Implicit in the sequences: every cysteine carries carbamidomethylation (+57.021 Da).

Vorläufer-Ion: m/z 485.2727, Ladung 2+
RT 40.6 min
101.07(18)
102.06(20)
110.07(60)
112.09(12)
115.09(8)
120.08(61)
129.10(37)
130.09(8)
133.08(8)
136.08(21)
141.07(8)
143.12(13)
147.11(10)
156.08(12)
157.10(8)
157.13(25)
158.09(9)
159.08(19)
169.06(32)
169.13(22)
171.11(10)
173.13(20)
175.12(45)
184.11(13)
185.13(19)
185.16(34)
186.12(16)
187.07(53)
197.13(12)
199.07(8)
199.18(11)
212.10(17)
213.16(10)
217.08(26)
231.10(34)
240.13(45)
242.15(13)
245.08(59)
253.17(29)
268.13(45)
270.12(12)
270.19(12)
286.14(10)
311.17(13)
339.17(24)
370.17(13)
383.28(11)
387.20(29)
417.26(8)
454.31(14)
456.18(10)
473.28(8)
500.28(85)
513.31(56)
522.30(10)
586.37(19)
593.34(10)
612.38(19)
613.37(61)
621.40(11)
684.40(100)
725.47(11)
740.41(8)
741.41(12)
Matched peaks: 231.10: y2 | 387.20: y3 | 500.28: y4 | 613.37: y5 | 684.40: y6 | 187.07: b2 | 286.14: b3 | 370.17: y3-NH3 | 169.06: b2-H2O | 268.13: b3-H2O | 339.17: b4-H2O | 102.06: a1 | 159.08: a2 | 383.28: int. LIR | 454.31: int. ALIR | 112.09: imm. R-NH3
Likeliest peptide: EGVALIRPD - 99%
Modified residues: none
Molecular formula: C42H72N12O14
Cleavages seen: 6 of 8
Protein: Bifunctional protein PyrR (pyrR, Q31NM0)
Location: 171-179
Organism: Synechococcus elongatus
Neutral mass: 968.531 Da
Peptide ends: one end was not made by the enzyme
Stretches of unproven order: E1-G2, P8-D9

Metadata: Sampled organism(s): Synechococcus elongatus PCC 7942 = FACHB-805. Recorded for this sample: strain: PCC 7942; material: isolated thylakoid membranes; genotype: wild type; medium: BG11; treatment: growth light (40 µmol photons m-2 s-1); time: 14 days. Protein cleavage by trypsin. The mass spectrometer was Q Exactive.